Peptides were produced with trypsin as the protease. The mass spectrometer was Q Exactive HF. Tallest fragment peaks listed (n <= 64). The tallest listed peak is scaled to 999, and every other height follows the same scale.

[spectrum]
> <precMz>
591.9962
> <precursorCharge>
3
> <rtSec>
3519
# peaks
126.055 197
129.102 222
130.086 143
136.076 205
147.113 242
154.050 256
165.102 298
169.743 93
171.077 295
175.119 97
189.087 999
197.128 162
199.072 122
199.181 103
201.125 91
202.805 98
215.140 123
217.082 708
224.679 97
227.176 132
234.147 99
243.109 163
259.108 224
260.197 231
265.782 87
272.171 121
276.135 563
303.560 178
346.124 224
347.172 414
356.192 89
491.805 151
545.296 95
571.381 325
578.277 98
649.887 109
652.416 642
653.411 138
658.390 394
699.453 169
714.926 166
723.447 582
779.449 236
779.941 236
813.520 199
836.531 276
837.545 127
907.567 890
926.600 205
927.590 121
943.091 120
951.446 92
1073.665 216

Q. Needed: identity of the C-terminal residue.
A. K (lysine).

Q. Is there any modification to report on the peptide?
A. No, none to report.

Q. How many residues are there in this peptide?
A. Residues: 15.

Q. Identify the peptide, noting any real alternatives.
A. SEEINQFLNKPTLLK (confidence 0.99)

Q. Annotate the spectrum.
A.
m/z 129.102: y1-H2O
m/z 130.086: y1-NH3
m/z 147.113: y1
m/z 189.087: a2
m/z 199.072: b2-H2O
m/z 217.082: b2
m/z 260.197: y2
m/z 346.124: b3
m/z 356.192: int(INQ)
m/z 571.381: y5
m/z 658.390: y11 2+
m/z 714.926: y12 2+
m/z 779.449: y13 2+
m/z 813.520: y7
m/z 926.600: y8
m/z 1073.665: y9
Looks chimeric with: FQAIAPLAVPR (2+, m/z 591.85): y1 175.119, y2 272.171, b2 276.135, b3 347.172, y6 652.416, y7 723.447, y8 836.531, y9 907.567